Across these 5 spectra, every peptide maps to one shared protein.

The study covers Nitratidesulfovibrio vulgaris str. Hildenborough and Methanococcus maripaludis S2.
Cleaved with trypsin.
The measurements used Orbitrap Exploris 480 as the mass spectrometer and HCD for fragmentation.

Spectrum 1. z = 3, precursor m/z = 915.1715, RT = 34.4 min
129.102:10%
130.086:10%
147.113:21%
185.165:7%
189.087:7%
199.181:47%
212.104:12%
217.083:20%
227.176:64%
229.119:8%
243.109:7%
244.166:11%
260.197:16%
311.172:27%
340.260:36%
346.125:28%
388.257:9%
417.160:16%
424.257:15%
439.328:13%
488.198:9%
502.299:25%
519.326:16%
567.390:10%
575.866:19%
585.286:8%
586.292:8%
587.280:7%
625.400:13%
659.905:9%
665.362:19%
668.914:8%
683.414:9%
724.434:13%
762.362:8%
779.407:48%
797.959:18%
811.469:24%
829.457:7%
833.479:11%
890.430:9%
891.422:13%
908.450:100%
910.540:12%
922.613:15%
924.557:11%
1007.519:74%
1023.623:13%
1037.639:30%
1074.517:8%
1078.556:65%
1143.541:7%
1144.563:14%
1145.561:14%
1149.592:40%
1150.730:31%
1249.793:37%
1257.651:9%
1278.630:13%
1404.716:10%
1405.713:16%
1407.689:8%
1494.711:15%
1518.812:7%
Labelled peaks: {"y1": 147.113, "y2": 260.197, "y3": 388.257, "y4": 502.299, "y5": 665.362, "y6": 779.407, "y7": 908.450, "y8": 1007.519, "y9": 1078.556, "y10": 1149.592, "y11": 1278.630, "y12": 1407.689, "y13": 1494.711, "b2": 227.176, "b3": 340.260, "b4": 439.328, "b5": 567.390, "b8": 922.613, "b9": 1037.639, "b9++": 519.326, "b10": 1150.730, "b10++": 575.866, "b11": 1249.793, "b11++": 625.400, "b12++": 668.914, "b14++": 797.959, "b15++": 833.479, "y1-H2O": 129.102, "y1-NH3": 130.086, "y7-NH3": 891.422, "b12-H2O++": 659.905, "b13-H2O++": 724.434, "a2": 199.181, "internal SE-CO": 189.087, "internal SE": 217.083, "internal ID": 229.119, "internal QN": 243.109, "internal SEE": 346.125, "internal SEEA": 417.160}
ID: IIIVQNKIDLVSEEAAVENYNQIK [firm, 99%]

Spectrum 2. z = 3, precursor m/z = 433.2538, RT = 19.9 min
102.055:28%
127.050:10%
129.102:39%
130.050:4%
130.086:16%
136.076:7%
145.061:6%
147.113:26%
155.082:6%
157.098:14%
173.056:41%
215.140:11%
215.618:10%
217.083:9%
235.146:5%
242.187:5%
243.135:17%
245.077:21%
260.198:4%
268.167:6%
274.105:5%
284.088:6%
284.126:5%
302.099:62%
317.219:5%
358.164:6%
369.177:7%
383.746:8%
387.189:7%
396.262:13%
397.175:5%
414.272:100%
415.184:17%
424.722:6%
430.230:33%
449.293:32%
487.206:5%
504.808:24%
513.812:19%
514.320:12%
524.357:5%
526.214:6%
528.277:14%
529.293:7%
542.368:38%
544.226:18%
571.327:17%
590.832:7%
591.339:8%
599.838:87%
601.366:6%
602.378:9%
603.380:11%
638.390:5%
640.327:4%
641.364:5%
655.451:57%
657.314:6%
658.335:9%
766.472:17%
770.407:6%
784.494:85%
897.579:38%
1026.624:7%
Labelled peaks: {"y1": 147.113, "y2": 260.198, "y3": 317.219, "y4": 414.272, "y5": 542.368, "y6": 655.451, "y7": 784.494, "y8": 897.579, "y8++": 449.293, "y9": 1026.624, "y9++": 513.812, "y10++": 571.327, "y11++": 599.838, "b2": 157.098, "y1-NH3": 130.086, "y2-H2O": 242.187, "y4-H2O": 396.262, "y7-H2O++": 383.746, "y9-H2O++": 504.808, "y11-H2O++": 590.832, "a2": 129.102, "internal GD-CO": 145.061, "internal PG": 155.082, "internal GD": 173.056, "internal EL-CO": 215.140, "internal DE-CO": 217.083, "internal EL": 243.135, "internal DE": 245.077, "internal PGI": 268.167, "internal GDE-H2O": 284.088, "internal GDE": 302.099, "internal DEL": 358.164, "internal GDEL": 415.184, "internal DELE": 487.206, "imm(E)": 102.055, "y11-H2O++ iso1": 591.339}
ID: VGDELEIKPGIK [firm, 99%]

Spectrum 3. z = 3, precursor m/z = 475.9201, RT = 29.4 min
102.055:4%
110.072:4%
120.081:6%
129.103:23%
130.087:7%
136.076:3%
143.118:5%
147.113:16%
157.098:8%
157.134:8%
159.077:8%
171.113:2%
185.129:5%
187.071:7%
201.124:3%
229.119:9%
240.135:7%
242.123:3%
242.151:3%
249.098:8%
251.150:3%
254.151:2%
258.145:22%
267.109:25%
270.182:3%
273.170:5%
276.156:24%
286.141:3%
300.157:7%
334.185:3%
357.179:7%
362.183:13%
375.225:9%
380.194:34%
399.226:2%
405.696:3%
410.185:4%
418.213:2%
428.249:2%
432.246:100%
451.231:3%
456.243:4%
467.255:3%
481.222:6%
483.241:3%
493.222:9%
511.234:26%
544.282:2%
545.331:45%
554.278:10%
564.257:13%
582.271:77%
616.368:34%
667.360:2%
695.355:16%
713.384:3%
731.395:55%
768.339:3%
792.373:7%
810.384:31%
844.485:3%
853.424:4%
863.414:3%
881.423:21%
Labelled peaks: {"y1": 147.113, "y2": 276.156, "y3": 375.225, "y4": 432.246, "y5": 545.331, "y5++": 273.170, "y6": 616.368, "y7": 731.395, "y8": 844.485, "b2": 267.109, "b3": 380.194, "b4": 511.234, "b5": 582.271, "b6": 695.355, "b7": 810.384, "b7++": 405.696, "b8": 881.423, "y1-H2O": 129.103, "y1-NH3": 130.087, "y2-H2O": 258.145, "y7-H2O": 713.384, "b2-H2O": 249.098, "b3-H2O": 362.183, "b4-H2O": 493.222, "b5-H2O": 564.257, "b7-H2O": 792.373, "b8-H2O": 863.414, "a1": 102.055, "a4": 483.241, "a5": 554.278, "a6": 667.360, "a8": 853.424, "internal LG-CO": 143.118, "internal GV": 157.098, "internal AL-CO": 157.134, "internal DA-CO": 159.077, "internal LG": 171.113, "internal AL": 185.129, "internal DA": 187.071, "internal LD-CO": 201.124, "internal LD": 229.119, "internal ALG": 242.151, "internal HL": 251.150, "internal LGV": 270.182, "internal GVE": 286.141, "internal ALD": 300.157, "internal DALG": 357.179, "internal LGVE": 399.226, "imm(H)": 110.072}
ID: EHLMALDALGVEK [firm, 99%]

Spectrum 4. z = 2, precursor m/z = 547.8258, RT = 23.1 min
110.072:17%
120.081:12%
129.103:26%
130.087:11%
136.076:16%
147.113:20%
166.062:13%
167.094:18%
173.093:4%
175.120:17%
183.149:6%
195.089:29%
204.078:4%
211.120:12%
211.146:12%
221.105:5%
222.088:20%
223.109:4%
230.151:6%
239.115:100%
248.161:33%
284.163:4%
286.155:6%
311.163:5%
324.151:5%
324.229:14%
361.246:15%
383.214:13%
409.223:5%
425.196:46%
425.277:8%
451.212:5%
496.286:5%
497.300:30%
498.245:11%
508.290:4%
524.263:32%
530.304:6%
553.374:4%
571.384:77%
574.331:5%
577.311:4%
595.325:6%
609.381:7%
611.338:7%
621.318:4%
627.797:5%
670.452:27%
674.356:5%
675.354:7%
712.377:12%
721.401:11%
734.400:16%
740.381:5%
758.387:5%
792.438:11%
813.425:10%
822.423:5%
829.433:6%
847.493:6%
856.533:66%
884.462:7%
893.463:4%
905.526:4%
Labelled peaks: {"y1": 147.113, "y2": 248.161, "y3": 361.246, "y5": 571.384, "y6": 670.452, "y7": 856.533, "y8++": 497.300, "b2": 239.115, "b3": 425.196, "b4": 524.263, "b5": 621.318, "b5++": 311.163, "b6": 734.400, "b7": 847.493, "y1-H2O": 129.103, "y1-NH3": 130.087, "y2-H2O": 230.151, "y5-H2O": 553.374, "b2-H2O": 221.105, "a2": 211.120, "internal PI-CO": 183.149, "internal PI": 211.146, "internal WV": 286.155, "internal PII": 324.229, "internal PIIT": 425.277, "imm(H)": 110.072}
ID: THWVPIITK [firm, 99%]
Further peaks fit a co-eluting peptide: TSLAFQTVAR (2+), giving y1 175.120, y5 574.331, y6 721.401, y7 792.438, y8 905.526

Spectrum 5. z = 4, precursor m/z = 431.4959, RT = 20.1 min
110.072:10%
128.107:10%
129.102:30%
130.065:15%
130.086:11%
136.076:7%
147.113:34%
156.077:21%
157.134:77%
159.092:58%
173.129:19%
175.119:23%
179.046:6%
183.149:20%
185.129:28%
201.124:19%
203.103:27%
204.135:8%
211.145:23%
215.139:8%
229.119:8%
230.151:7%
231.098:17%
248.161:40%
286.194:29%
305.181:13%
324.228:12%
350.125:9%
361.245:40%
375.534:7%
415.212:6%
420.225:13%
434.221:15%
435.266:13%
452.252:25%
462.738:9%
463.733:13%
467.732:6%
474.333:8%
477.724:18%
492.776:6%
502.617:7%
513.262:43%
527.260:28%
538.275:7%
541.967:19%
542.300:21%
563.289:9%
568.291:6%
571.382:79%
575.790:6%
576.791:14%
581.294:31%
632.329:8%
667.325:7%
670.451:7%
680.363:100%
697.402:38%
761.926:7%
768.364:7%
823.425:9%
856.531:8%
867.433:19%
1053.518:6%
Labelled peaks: {"y1": 147.113, "y2": 248.161, "y3": 361.245, "y4": 474.333, "y5": 571.382, "y5++": 286.194, "y6": 670.451, "y7": 856.531, "y12++": 697.402, "y13++": 761.926, "y14+++": 541.967, "b2": 201.124, "b8": 867.433, "b8++": 434.221, "b9": 1053.518, "b9++": 527.260, "b10++": 576.791, "y1-H2O": 129.102, "y1-NH3": 130.086, "y2-H2O": 230.151, "a2": 173.129, "internal PI-CO": 183.149, "internal TE-CO": 203.103, "internal PI": 211.145, "internal IT": 215.139, "internal TE": 231.098, "internal PII": 324.228, "imm(H)": 110.072, "imm(W)": 159.092, "y14+++ iso1": 542.300}
ID: VTEGNKTHWVPIITK [firm, 99%]

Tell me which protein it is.
Translation initiation factor 2 subunit gamma (eif2g, Q6LXY6, Methanococcus maripaludis).

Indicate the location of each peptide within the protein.
EHLMALDALGVEK (128-140), IIIVQNKIDLVSEEAAVENYNQIK (141-164), VGDELEIKPGIK (246-257), VTEGNKTHWVPIITK (258-272), THWVPIITK (264-272).

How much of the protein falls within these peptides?
Of 410 residues, they cover 64 (16%).